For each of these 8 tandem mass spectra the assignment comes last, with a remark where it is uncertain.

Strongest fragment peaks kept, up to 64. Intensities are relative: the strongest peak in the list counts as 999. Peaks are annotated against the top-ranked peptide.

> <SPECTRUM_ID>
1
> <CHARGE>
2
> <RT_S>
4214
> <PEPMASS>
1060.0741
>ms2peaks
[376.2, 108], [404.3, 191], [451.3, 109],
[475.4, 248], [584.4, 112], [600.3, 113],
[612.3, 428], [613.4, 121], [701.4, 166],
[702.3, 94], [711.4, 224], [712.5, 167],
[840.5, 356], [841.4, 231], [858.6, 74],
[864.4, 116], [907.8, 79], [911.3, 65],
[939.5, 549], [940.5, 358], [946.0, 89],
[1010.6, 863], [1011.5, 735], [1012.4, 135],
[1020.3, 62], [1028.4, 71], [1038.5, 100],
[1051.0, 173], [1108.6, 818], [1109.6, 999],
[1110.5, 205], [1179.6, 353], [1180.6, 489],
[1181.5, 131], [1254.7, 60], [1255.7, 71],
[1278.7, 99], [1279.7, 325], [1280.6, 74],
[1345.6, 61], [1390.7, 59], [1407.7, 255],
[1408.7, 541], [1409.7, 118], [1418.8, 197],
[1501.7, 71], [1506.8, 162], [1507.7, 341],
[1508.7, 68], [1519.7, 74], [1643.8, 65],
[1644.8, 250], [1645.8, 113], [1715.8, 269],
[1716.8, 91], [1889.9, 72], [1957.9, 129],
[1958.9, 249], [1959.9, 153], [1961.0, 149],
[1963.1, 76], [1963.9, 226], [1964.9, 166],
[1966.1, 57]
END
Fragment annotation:
  451.3 y1 +K[TMTpro]
  600.3 y2 +C[Methylthio]
  701.4 y3 +T
  864.4 y4 +Y
  1011.5 y5 +F
  1108.6 y6 +P
  1179.6 y7 +A
  1278.7 y8 +V
  1407.7 y9 +E
  1506.8 y10 +V
  1643.8 y11 +H
  404.3 b1 +[TMTpro]-V
  475.4 b2 +A
  612.3 b3 +H
  711.4 b4 +V
  840.5 b5 +E
  939.5 b6 +V
  1010.6 b7 +A
  1254.7 b9 +PF
  1390.7 y9-NH3
  1501.7 b11-NH3
  376.2 a1
  584.4 a3
  613.4 b3 iso1
  702.3 y3 iso1
  841.4 b5 iso1
  940.5 b6 iso1
  1012.4 y5 iso1
Rank 1: [TMTpro]-VAHVEVAPFYTC[Methylthio]K[TMTpro] with an M+1 precursor
Certainty: 99%
Alternatives: none close
PTMs: a TMTpro tag on the N-terminus, methylthio (MMTS) blocking on C12 and a TMTpro tag on K13 | Calculated mass: 2117.1299 Da | Explained intensity: 52% | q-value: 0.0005 | Protein match: Solute carrier family 53 member 1 (XPR1, Q9UBH6) | Species: Homo sapiens | Order taken from the database: none

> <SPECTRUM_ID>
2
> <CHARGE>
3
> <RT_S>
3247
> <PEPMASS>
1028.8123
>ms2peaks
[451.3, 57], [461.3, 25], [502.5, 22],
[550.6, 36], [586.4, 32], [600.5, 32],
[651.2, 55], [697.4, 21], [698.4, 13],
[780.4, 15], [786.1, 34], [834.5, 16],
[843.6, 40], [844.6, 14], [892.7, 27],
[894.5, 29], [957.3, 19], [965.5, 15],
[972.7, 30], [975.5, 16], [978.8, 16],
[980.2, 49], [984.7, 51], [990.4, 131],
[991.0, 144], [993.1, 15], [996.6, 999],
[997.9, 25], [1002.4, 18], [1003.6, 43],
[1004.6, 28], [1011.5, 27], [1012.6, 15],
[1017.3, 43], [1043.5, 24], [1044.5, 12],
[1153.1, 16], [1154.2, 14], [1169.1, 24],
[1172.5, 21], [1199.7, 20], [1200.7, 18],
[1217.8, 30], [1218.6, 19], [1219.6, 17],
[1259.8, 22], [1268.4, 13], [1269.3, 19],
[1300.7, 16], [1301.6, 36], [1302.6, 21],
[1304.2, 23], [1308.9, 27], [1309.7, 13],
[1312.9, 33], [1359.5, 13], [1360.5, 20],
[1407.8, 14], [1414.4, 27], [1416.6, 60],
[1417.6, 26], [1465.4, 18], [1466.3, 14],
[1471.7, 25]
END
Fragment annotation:
  451.3 y1 +K[TMTpro]
  1043.5 y6
  1172.5 y7 +E
  1301.6 y8 +E
  1416.6 y9 +D
  461.3 b1 +[TMTpro]-R
  1003.6 b6
  502.5 b6 2+
  1199.7 b8 +PV
  600.5 b8 2+
  786.1 b12-H3PO4 2+
  843.6 b13-H3PO4 2+
  972.7 b15-H3PO4 2+
  996.6 prec-H3PO4 3+
  1004.6 b6 iso1
  1044.5 y6 iso1
  1200.7 b8 iso1
  1302.6 y8 iso1
  1417.6 y9 iso1
Rank 1: [TMTpro]-RPTETNPVTS[Phospho]NSDEEC[Methylthio]NETVK[TMTpro]
Certainty: 35%
Alternatives: [TMTpro]-RPTETNPVTSNS[Phospho]DEEC[Methylthio]NETVK[TMTpro] 35%; [TMTpro]-RPTETNPVT[Phospho]SNSDEEC[Methylthio]NETVK[TMTpro] 25%
These differ only in where the modification sits.
Protein match: Transcriptional regulator ATRX (ATRX, P46100) | Species: Homo sapiens

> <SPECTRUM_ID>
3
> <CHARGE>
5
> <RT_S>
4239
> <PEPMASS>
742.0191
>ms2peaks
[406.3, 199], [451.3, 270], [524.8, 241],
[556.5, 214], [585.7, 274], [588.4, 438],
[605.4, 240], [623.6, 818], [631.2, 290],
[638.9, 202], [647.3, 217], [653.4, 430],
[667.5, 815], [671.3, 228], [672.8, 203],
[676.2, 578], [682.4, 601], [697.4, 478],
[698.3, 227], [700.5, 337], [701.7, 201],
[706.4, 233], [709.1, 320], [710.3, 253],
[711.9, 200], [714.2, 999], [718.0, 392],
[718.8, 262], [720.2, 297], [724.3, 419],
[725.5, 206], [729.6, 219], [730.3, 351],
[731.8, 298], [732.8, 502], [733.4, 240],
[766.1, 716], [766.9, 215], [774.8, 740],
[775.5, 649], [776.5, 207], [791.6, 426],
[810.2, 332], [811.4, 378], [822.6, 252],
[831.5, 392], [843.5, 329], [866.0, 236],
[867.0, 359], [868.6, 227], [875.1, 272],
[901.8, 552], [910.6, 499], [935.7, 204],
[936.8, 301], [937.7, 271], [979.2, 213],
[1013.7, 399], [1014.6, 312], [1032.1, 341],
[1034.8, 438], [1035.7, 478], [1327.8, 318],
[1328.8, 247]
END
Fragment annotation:
  451.3 y1 +K[TMTpro]
  831.5 y5
  638.9 y9 2+
  667.5 y10 2+ +G
  718.0 y11 2+ +T
  875.1 y14 2+ +SLN
  910.6 y15 2+ +A
  711.9 y18 3+ +LSL
  406.3 b1 +[TMTpro]-T
  843.5 b11 2+
  979.2 b14 2+ +SLA
  866.0 y14-H2O 2+
  588.4 a3
  524.8 b4 2+ or y7 2+
Rank 1: [TMTpro]-TPIK[TMTpro]GPPVSSLSLASLNTGDNESVHSGK[TMTpro] with an M+1 precursor
Certainty: 98%
Alternatives: none close
PTMs: a TMTpro tag on the N-terminus, a TMTpro tag on K4 and a TMTpro tag on K28 | Calculated mass: 3704.0566 Da | Explained intensity: 20% | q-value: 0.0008 | Protein match: Calmodulin-regulated spectrin-associated protein 2 (CAMSAP2, Q08AD1) | Species: Homo sapiens | Order taken from the database: P2-S10, S12-L13, S15-N17, D20-S23, V24-G27

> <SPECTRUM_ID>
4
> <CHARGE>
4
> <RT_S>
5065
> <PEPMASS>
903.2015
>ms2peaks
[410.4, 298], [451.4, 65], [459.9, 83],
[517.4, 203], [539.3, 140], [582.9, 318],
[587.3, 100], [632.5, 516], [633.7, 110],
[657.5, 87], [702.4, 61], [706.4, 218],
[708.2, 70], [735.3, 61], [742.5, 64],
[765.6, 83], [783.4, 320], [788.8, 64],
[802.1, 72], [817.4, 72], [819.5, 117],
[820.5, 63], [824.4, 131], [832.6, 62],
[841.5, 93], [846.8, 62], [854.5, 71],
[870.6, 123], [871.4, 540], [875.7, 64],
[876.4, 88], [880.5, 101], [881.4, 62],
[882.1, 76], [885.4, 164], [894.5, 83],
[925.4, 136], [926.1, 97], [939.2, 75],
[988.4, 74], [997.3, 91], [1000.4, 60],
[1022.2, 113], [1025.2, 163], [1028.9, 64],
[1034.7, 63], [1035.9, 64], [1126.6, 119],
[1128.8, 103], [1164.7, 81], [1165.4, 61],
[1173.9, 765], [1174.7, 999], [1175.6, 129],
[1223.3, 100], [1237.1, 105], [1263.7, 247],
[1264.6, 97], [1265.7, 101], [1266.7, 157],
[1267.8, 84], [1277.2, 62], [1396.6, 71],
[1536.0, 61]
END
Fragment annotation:
  539.3 y5
  702.4 y6 +Y
  817.4 y7 +D
  880.5 y15 2+
  1173.9 y18 2+ +PGK[TMTpro]
  1223.3 y19 2+ +V
  706.4 b5
  819.5 b6 +I
  410.4 b6 2+
  459.9 b7 2+ +V
  1164.7 b9 +DM
  582.9 b9 2+
  1263.7 b10 +V
  632.5 b10 2+
  1396.6 b21 2+
  1536.0 b23 2+ +DY
  871.4 y15-H2O 2+
  517.4 b8 2+ or y9-H2O 2+
  820.5 b6 iso1
  1264.6 b10 iso1
Rank 1: [TMTpro]-SGDAAIVDMVPGK[TMTpro]PM[Oxidation]C[Methylthio]VESFSDYPPLGR with an M+1 precursor
Certainty: 85%
Alternatives: another sequence or form 15%
PTMs: a TMTpro tag on the N-terminus, a TMTpro tag on K13, oxidation on M15 and methylthio (MMTS) blocking on C16 | Calculated mass: 3607.7680 Da | Explained intensity: 45% | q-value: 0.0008 | Order taken from the database: S1-A5, D8-M9, P11-K13, P14-S21, P24-R28

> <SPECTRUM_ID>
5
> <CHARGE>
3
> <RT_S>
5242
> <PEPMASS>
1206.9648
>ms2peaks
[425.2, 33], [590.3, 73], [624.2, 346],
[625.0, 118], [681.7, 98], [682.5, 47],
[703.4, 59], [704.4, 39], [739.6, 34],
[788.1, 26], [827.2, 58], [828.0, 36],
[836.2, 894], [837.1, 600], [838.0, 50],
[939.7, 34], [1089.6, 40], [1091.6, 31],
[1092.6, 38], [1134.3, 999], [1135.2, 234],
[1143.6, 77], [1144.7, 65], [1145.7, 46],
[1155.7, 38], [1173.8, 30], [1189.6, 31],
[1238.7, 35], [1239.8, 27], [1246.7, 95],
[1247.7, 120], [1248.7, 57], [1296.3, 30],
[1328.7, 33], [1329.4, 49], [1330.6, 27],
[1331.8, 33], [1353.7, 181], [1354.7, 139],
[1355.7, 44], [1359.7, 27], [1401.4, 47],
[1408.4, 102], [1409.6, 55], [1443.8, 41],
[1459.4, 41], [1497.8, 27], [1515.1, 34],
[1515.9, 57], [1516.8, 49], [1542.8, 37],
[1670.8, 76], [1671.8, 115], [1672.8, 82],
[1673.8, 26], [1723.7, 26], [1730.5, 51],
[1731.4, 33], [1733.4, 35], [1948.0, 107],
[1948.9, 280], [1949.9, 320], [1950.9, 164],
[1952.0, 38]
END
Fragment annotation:
  425.2 y3 +IHR
  1246.7 y7
  624.2 y7 2+
  681.7 y8 2+ +D
  1670.8 y11 +PPD
  1948.9 y13 +YD
  590.3 b3 +[TMTpro]-GLD
  703.4 b4 +I
  1143.6 b8
  1948.0 b14
  1515.9 b21 2+
  1144.7 b8 iso1
  1949.9 y13 iso1
Rank 1: [TMTpro]-GLDIPEVDWIVQYDPPDDPK[TMTpro]EYIHR with an M+1 precursor
Certainty: 75%
Alternatives: another sequence or form 25%

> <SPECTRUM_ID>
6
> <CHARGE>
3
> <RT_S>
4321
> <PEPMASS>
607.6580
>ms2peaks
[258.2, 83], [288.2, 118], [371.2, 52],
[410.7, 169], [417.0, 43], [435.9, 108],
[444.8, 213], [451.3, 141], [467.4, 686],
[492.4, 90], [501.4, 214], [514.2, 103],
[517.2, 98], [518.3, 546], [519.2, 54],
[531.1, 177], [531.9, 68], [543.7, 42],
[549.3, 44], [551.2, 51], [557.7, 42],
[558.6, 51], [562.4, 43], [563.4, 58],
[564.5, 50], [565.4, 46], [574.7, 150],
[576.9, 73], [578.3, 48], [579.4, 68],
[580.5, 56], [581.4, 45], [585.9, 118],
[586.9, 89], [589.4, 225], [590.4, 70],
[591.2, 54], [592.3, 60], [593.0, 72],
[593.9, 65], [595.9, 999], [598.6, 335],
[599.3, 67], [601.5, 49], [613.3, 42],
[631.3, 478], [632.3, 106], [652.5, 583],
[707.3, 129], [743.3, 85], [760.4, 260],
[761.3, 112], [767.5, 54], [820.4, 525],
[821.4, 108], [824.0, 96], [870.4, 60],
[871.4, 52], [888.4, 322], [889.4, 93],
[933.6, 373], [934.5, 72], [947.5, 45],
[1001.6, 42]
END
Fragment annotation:
  288.2 y2 +LR
  518.3 y4 +N[Deamidated]D
  631.3 y5 +I
  760.4 y6 +E
  888.4 y7 +Q
  444.8 y7 2+
  1001.6 y8 +I
  501.4 y8 2+
  707.3 b4
  820.4 b5 +L
  410.7 b5 2+
  933.6 b6 +I
  467.4 b6 2+
  595.9 b8 2+ +QE
  652.5 b9 2+ +I
  767.5 b11 2+ +N[Deamidated]D
  824.0 b12 2+ +L
  613.3 y5-H2O
  743.3 y6-NH3
  870.4 y7-H2O
  435.9 y7-H2O 2+
  492.4 y8-H2O 2+
  519.2 y4 iso1
  761.3 y6 iso1
  821.4 b5 iso1
  889.4 y7 iso1
  934.5 b6 iso1
Rank 1: [TMTpro]-DTEGLIQEIN[Deamidated]DLR
Certainty: 95%
Alternatives: none close
PTMs: a TMTpro tag on the N-terminus and deamidation on N10 | Calculated mass: 1819.9488 Da | Error: +1.8 ppm | Explained intensity: 69% | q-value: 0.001 | Protein match: Liprin-beta-1 (PPFIBP1, Q86W92) | Species: Homo sapiens | Order taken from the database: D1-G4, N10-D11

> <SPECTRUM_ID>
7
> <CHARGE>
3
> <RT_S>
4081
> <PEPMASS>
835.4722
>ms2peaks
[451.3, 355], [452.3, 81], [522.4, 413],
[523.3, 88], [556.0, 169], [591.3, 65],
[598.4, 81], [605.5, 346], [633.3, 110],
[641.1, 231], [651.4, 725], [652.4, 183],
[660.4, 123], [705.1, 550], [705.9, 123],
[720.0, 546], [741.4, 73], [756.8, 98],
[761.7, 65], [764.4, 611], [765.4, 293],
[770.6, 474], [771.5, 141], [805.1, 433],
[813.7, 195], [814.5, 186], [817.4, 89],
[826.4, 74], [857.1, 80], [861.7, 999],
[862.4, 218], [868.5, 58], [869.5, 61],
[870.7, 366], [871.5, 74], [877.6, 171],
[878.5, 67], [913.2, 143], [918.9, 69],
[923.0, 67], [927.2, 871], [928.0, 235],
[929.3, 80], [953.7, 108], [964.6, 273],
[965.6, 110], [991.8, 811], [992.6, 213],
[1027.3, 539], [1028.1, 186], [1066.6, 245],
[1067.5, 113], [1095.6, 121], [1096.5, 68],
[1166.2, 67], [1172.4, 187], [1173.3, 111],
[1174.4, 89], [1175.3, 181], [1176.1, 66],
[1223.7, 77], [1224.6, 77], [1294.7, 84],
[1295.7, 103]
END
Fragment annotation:
  451.3 y1 +K[TMTpro]
  522.4 y2 +A
  651.4 y3 +E
  764.4 y4 +I
  877.6 y5 +L
  964.6 y6 +S
  1095.6 y7 +M
  1223.7 y8 +Q
  1294.7 y9 +A
  923.0 y14 2+
  660.4 b3 +[TMTpro]-ILE
  868.5 b5 +AH
  770.6 b11 2+
  814.5 b12 2+ +S
  870.7 b13 2+ +L
  927.2 b14 2+ +I
  991.8 b15 2+ +E
  1027.3 b16 2+ +A
  452.3 y1 iso1
  523.3 y2 iso1
  652.4 y3 iso1
  765.4 y4 iso1
  965.6 y6 iso1
  1096.5 y7 iso1
Rank 1: [TMTpro]-ILEAHQN[Deamidated]VAQMSLIEAK[TMTpro]
Certainty: 45%
Alternatives: [TMTpro]-ILEAHQNVAQ[Deamidated]MSLIEAK[TMTpro] 30%; [TMTpro]-ILEAHQ[Deamidated]NVAQMSLIEAK[TMTpro] 15%
These differ only in where the modification sits.
Protein match: Fermitin family homolog 2 (FERMT2, Q96AC1) | Species: Homo sapiens

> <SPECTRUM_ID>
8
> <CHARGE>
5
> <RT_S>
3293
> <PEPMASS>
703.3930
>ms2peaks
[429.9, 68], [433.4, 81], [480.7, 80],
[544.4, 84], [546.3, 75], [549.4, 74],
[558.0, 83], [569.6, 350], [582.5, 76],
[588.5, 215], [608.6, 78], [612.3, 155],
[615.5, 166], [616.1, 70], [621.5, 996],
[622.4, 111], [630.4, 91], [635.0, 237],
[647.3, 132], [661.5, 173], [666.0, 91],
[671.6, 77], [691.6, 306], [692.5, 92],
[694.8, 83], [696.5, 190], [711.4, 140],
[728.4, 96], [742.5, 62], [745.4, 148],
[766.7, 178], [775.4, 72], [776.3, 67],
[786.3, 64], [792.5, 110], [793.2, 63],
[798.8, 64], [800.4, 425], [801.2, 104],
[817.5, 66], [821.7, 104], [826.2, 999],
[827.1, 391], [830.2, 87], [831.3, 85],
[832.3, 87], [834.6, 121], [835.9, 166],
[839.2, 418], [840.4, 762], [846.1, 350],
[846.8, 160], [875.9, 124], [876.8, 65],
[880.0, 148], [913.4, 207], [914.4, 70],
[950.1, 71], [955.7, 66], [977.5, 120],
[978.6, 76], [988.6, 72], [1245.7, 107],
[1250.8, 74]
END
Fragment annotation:
  569.6 y7 2+
  691.6 y9 2+ +ED
  826.2 y12 2+ +PGD
  875.9 y13 2+ +V
  728.4 y14 3+ +K[TMTpro]
  766.7 y15 3+ +D
  800.4 y16 3+ +T
  846.1 y17 3+ +H
  913.4 y19 3+ +TT
  433.4 b1 +[TMTpro]-Q
  546.3 b2 +L
  647.3 b3 +T
  775.4 b4 +Q
  977.5 b6 +TT
  558.0 b7 2+ +H
  608.6 b8 2+ +T
  666.0 b9 2+ +D
  621.5 b11 3+ +K[TMTpro]V
  711.4 b14 3+ +PGD
  630.4 y5-H2O or b3-NH3
  978.6 b6 iso1
Rank 1: [TMTpro]-QLTQTTHTDK[TMTpro]VPGDEDK[TMTpro]GINVFR with an M+1 precursor
Certainty: 95%
Alternatives: none close
PTMs: a TMTpro tag on the N-terminus, a TMTpro tag on K10 and a TMTpro tag on K17 | Calculated mass: 3510.9252 Da | Explained intensity: 47% | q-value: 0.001 | Protein match: Proliferation marker protein Ki-67 (MKI67, P46013) | Species: Homo sapiens | Order taken from the database: P12-D14, E15-D16, K17-R23

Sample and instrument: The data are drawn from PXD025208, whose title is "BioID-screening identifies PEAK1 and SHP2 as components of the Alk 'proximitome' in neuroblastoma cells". The material is from Homo sapiens. The study used BioID proximity labelling to identify proteins near the receptor tyrosine kinase ALK in neuroblastoma cells. Cells expressing inducible ALK-BirA* fusions were stimulated with ALKAL ligands with or without the ALK inhibitor lorlatinib. Biotinylated proteins were pulled down and quantified by TMT multiplexing. The sample was digested using trypsin. The measurements used Orbitrap Fusion Lumos as the mass spectrometer and CID for fragmentation. Fragment masses are of low resolution, good to about 0.5 m/z.